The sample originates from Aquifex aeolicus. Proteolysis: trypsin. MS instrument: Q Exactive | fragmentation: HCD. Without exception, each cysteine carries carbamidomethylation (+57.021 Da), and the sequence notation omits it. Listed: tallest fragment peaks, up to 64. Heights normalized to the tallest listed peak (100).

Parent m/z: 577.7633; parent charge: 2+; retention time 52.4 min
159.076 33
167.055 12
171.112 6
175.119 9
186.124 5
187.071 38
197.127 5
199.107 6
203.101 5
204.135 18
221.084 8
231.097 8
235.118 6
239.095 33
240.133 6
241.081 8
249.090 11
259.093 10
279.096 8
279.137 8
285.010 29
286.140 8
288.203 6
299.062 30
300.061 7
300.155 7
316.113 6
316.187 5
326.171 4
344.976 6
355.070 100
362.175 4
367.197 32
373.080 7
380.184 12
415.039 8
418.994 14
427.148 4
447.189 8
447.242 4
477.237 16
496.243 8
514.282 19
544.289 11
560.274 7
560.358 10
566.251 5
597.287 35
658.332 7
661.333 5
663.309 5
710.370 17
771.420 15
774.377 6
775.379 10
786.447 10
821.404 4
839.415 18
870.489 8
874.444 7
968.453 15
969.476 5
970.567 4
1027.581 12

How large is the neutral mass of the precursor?
Computed: 1153.512 Da. Method: (m/z − 1.00728) × 2.

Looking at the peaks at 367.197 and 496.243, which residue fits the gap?
Between the peaks lies a gap of 129.046, matching glutamate (E), for which the residue mass is 129.043.

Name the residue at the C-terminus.
K (lysine).

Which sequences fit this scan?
{"GEEEITEYGK": "99%"}

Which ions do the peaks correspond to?
y2 204.135
y3 367.197
y4 496.243
y5 597.287
y6 710.370
y7 839.415
y8 968.453
b2 187.071
b3 316.113
y2-H2O 186.124
y7-H2O 821.404
b4-H2O 427.148
a2 159.076